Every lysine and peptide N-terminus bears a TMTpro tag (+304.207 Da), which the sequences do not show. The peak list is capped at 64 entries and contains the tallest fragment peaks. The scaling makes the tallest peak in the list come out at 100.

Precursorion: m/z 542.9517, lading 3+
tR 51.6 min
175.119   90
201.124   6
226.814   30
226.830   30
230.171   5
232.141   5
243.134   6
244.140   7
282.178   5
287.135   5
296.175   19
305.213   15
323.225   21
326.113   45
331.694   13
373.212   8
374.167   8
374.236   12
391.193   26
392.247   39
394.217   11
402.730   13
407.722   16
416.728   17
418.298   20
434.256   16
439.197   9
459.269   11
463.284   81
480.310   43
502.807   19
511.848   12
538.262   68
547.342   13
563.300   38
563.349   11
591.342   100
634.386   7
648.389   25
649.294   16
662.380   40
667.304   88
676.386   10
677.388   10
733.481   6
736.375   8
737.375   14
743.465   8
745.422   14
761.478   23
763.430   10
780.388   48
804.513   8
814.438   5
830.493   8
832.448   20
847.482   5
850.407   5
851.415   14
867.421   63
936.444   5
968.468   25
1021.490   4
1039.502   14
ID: EELTNGGYNIGR
Estimated confidence: 90%
Chemical formula: C63[13C]7H112N18[15N]2O24
Theoretical neutral mass: 1625.8334 Da
Error: -0.1 ppm
Explained intensity: 16%
Cleavages seen: 7 of 11
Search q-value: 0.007
Precursor neutral mass: 1625.833 Da
Order not shown by the fragments: T4-N5, G6-Y8, N9-I10
Annotated peaks:
y1	175.119
y2	232.141
whole tag	305.213
b1	434.256
y4	459.269
b2	563.300
a3	648.389
b3	676.386
y7	736.375

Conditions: The protease used was trypsin. Run on Orbitrap Fusion Lumos.